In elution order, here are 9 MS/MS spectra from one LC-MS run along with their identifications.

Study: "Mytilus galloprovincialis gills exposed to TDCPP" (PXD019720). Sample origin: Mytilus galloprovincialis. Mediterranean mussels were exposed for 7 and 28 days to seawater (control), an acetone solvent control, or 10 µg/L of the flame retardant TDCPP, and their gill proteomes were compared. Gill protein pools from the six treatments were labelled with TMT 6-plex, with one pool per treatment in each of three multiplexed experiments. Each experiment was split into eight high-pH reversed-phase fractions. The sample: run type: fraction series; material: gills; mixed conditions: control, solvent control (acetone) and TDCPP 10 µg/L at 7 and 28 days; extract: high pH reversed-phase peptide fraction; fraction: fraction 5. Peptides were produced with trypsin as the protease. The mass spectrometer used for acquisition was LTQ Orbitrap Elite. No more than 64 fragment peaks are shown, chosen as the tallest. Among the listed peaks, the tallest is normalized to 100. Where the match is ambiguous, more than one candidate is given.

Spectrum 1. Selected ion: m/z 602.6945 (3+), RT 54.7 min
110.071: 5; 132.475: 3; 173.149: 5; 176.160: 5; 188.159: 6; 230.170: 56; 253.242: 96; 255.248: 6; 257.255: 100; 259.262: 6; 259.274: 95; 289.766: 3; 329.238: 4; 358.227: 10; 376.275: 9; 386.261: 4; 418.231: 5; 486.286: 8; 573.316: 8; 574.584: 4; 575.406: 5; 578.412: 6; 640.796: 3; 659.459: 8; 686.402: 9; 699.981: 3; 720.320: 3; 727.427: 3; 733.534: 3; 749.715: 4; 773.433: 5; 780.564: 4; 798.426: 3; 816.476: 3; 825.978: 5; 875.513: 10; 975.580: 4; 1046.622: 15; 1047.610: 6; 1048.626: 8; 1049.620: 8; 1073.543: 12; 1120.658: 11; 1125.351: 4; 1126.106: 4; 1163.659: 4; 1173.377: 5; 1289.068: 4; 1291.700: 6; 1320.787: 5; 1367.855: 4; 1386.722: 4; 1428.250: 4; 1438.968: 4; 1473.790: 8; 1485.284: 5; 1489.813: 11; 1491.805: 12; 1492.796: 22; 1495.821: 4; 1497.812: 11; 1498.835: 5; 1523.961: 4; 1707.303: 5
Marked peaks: 376.275: y1 | 733.534: y2 | 1320.787: y8 | 358.227: b1 | 486.286: b2 | 573.316: b3 | 686.402: b4 | 773.433: b5 | 1073.543: b8 | 230.170: cleaved tag
Candidates, best first: {"(tmt)-QQSLSANDK(tmt)K(tmt)": 0.90}
Modifications: a TMT 6/10/11-plex tag on the N-terminus, a TMT 6/10/11-plex tag on K9 and a TMT 6/10/11-plex tag on K10

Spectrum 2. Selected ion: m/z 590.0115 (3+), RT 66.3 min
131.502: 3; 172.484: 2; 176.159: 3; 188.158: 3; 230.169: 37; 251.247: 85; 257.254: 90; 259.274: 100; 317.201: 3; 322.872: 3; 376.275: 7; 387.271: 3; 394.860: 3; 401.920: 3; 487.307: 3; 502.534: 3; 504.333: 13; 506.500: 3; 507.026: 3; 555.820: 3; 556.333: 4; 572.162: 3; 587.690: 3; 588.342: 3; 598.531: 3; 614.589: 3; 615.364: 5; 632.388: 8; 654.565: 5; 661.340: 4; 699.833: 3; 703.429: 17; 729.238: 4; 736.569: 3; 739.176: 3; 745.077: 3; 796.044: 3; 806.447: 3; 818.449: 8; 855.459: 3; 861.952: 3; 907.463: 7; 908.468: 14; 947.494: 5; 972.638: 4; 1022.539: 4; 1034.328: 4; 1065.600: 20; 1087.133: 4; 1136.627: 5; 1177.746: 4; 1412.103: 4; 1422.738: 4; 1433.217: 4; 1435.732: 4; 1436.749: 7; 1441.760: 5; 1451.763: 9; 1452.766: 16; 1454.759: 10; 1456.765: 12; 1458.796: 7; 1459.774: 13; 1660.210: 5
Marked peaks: 376.275: y1 | 504.333: y2 | 632.388: y3 | 703.429: y4 | 818.449: y5 | 947.494: y6 | 317.201: b1 | 1065.600: b5 | 1136.627: b6 | 487.307: y2-NH3 | 615.364: y3-NH3 | 230.169: cleaved tag
Candidates, best first: {"(tmt)-SK(tmt)FEDAQQK(tmt)": 0.90}
Modifications: a TMT 6/10/11-plex tag on the N-terminus, a TMT 6/10/11-plex tag on K2 and a TMT 6/10/11-plex tag on K9

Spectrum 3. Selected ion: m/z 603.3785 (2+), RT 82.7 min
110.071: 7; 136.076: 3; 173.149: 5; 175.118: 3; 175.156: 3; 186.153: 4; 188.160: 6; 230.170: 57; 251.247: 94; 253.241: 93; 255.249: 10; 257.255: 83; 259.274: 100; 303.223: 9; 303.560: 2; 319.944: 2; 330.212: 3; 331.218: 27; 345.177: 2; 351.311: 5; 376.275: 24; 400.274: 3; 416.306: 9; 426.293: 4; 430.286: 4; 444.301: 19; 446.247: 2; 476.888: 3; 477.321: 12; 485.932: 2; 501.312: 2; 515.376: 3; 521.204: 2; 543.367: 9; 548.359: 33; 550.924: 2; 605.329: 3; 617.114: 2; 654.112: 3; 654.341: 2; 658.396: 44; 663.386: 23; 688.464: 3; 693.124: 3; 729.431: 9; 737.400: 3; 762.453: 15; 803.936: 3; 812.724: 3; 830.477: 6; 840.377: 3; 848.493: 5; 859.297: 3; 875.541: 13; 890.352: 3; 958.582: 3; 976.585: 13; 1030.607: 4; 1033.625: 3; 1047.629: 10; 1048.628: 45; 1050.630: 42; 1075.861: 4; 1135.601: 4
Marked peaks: 376.275: y1 | 477.321: y2 | 548.359: y3 | 663.386: y4 | 762.453: y5 | 875.541: y6 | 331.218: b1 | 444.301: b2 | 543.367: b3 | 658.396: b4 | 729.431: b5 | 830.477: b6 | 426.293: b2-H2O | 303.223: a1 | 416.306: a2 | 515.376: a3 | 230.170: cleaved tag
Candidates, best first: {"(tmt)-TIVDATK(tmt)": 0.99}
Modifications: a TMT 6/10/11-plex tag on the N-terminus and a TMT 6/10/11-plex tag on K7

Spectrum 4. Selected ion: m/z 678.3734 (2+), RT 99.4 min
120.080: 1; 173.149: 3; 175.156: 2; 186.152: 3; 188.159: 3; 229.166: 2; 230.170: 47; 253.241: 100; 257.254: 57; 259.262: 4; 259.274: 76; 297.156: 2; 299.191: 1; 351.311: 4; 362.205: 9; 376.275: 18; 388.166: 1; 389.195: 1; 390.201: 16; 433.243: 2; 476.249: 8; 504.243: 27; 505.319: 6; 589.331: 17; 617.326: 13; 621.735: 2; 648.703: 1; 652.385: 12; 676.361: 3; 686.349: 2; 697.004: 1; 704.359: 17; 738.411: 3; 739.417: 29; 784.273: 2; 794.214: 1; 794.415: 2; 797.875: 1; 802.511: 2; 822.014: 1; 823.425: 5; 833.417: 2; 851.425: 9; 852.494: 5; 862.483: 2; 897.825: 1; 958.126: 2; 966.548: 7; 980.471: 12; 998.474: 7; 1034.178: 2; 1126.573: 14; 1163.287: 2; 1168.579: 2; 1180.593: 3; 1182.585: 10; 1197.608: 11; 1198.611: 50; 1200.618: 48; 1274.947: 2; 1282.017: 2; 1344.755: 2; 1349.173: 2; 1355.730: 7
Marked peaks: 376.275: y1 | 505.319: y2 | 652.385: y3 | 739.417: y4 | 852.494: y5 | 966.548: y6 | 390.201: b1 | 504.243: b2 | 617.326: b3 | 704.359: b4 | 851.425: b5 | 980.471: b6 | 686.349: b4-H2O | 833.417: b5-H2O | 362.205: a1 | 476.249: a2 | 589.331: a3 | 676.361: a4 | 1355.730: prec | 120.080: imm. F | 230.170: cleaved tag
Candidates, best first: {"(tmt)-C(cam)NISFEK(tmt)": 0.99}
Modifications: a TMT 6/10/11-plex tag on the N-terminus, carbamidomethylation on C1 and a TMT 6/10/11-plex tag on K7

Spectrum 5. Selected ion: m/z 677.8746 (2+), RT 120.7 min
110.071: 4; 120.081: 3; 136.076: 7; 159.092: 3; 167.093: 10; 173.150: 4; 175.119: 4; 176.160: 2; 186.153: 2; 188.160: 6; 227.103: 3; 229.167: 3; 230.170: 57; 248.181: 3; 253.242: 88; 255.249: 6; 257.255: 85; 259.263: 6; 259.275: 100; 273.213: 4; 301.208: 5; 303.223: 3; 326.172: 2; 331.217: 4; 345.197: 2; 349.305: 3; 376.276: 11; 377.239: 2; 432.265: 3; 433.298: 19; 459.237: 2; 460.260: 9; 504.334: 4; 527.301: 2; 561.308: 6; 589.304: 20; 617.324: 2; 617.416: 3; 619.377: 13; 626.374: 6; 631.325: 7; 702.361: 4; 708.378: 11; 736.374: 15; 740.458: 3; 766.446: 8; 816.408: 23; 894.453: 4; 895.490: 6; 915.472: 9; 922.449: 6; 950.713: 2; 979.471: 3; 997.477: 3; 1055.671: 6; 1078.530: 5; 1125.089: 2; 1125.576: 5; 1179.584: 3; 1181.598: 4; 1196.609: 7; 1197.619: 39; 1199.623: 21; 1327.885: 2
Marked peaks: 376.276: y1 | 433.298: y2 | 619.377: y3 | 766.446: y4 | 895.490: y5 | 331.217: b1 | 460.260: b2 | 589.304: b3 | 736.374: b4 | 922.449: b5 | 979.471: b6 | 303.223: a1 | 432.265: a2 | 561.308: a3 | 708.378: a4 | 894.453: a5 | 120.081: imm. F | 159.092: imm. W | 230.170: cleaved tag
Candidates, best first: {"(tmt)-TEEFWGK(tmt)": 0.99}
Modifications: a TMT 6/10/11-plex tag on the N-terminus and a TMT 6/10/11-plex tag on K7

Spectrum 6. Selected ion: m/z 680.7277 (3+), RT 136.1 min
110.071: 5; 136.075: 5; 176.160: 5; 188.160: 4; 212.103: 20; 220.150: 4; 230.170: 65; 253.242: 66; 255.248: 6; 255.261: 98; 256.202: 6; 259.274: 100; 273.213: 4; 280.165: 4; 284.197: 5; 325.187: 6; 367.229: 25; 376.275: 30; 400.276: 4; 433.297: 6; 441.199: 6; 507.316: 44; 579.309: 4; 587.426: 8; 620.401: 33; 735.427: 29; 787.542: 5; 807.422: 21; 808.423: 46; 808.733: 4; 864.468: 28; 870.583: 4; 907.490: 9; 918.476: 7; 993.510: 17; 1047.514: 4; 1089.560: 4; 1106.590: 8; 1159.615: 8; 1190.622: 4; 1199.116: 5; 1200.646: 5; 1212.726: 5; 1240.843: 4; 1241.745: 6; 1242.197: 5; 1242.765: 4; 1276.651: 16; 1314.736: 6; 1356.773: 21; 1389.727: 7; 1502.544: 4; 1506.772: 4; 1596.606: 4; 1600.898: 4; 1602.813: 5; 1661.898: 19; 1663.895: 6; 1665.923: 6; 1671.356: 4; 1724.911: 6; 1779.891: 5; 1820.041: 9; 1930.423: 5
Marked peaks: 376.275: y1 | 507.316: y2 | 620.401: y3 | 735.427: y4 | 864.468: y5 | 993.510: y6 | 1106.590: y7 | 587.426: b1 | 787.542: b3 | 1089.560: y7-NH3 | 870.583: b4-CH4SO | 1241.745: b7-CH4SO | 1356.773: b8-CH4SO | 1600.898: b10-CH4SO | 230.170: cleaved tag
Candidates, best first: {"(tmt)-K(tmt)ISM(ox)LEEDIMK(tmt)": 0.99}
Modifications: a TMT 6/10/11-plex tag on the N-terminus, a TMT 6/10/11-plex tag on K1, oxidation on M4 and a TMT 6/10/11-plex tag on K11

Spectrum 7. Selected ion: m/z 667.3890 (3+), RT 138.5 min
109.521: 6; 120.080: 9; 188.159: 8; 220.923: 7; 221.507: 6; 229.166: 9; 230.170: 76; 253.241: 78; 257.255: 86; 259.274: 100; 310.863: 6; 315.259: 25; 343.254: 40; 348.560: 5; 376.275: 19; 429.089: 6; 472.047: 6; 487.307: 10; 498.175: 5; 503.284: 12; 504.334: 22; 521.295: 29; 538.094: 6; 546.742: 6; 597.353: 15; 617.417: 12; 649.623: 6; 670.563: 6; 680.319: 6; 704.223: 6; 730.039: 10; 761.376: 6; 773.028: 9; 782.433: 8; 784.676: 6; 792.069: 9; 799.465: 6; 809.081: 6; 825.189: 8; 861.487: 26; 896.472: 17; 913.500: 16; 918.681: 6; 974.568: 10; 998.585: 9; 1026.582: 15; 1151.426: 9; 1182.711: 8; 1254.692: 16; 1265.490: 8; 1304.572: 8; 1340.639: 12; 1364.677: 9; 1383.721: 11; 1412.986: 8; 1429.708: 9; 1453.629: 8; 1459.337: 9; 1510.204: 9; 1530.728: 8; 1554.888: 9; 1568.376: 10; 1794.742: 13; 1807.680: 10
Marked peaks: 376.275: y1 | 504.334: y2 | 617.417: y3 | 861.487: y5 | 974.568: y6 | 343.254: b1 | 799.465: b5 | 913.500: b6 | 1026.582: b7 | 1254.692: b9 | 487.307: y2-NH3 | 597.353: b3-NH3 | 782.433: b5-NH3 | 896.472: b6-NH3 | 315.259: a1 | 230.170: cleaved tag
Candidates, best first: {"(tmt)-LRDANNLLDEIQK(tmt)": 0.99}
Modifications: a TMT 6/10/11-plex tag on the N-terminus and a TMT 6/10/11-plex tag on K13

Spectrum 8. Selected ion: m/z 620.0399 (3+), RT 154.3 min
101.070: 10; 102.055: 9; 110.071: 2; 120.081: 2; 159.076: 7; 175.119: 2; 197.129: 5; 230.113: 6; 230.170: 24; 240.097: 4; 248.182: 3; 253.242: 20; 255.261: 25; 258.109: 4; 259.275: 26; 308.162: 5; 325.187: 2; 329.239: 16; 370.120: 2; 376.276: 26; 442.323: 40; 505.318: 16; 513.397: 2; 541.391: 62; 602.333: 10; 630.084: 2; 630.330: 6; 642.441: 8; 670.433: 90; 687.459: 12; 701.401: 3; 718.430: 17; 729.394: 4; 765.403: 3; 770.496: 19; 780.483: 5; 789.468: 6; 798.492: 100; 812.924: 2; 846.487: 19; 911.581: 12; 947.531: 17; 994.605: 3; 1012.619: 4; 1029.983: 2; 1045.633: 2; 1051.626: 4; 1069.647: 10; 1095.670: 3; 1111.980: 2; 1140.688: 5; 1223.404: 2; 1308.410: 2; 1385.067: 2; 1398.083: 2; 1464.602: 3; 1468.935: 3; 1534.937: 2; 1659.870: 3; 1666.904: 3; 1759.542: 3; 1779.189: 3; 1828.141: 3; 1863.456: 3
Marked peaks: 376.276: y1 | 505.318: y2 | 718.430: y4 | 789.468: y5 | 846.487: y6 | 947.531: y7 | 329.239: b1 | 442.323: b2 | 541.391: b3 | 670.433: b4 | 798.492: b5 | 911.581: b6 | 1012.619: b7 | 1069.647: b8 | 1140.688: b9 | 602.333: y3-NH3 | 701.401: y4-NH3 | 780.483: b5-H2O | 994.605: b7-H2O | 1051.626: b8-H2O | 513.397: a3 | 642.441: a4 | 770.496: a5 | 159.076: int. TG | 230.113: int. TGA | 240.097: int. EQ-H2O | 258.109: int. EQ | 101.070: imm. Q | 102.055: imm. E | 230.170: cleaved tag
Candidates, best first: {"(tmt)-VLVEQLTGAVNEK(tmt)": 0.99}
Modifications: a TMT 6/10/11-plex tag on the N-terminus and a TMT 6/10/11-plex tag on K13

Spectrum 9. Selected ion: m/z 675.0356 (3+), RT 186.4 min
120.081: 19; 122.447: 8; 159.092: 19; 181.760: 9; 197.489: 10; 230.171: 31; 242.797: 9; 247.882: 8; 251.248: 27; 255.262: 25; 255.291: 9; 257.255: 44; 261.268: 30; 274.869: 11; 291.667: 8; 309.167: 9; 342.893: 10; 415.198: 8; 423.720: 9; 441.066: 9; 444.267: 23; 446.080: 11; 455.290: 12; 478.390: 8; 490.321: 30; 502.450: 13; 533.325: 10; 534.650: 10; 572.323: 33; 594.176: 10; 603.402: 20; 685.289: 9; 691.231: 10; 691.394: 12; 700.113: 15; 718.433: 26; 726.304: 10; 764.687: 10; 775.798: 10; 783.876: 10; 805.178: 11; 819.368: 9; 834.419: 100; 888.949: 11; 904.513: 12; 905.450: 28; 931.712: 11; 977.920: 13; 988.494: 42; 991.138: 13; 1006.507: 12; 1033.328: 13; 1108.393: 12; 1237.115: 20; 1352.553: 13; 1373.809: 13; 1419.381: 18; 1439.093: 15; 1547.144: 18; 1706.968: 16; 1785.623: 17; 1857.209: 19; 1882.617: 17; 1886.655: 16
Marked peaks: 490.321: y2 | 603.402: y3 | 718.433: y4 | 904.513: y5 | 444.267: b2 | 572.323: b3 | 834.419: b5 | 905.450: b6 | 1006.507: b7 | 988.494: b7-H2O | 415.198: int. IWD | 120.081: imm. F | 159.092: imm. W | 230.171: cleaved tag
Candidates, best first: {"(tmt)-DVQFDATIWDLNK(tmt)": 0.99}
Modifications: a TMT 6/10/11-plex tag on the N-terminus and a TMT 6/10/11-plex tag on K13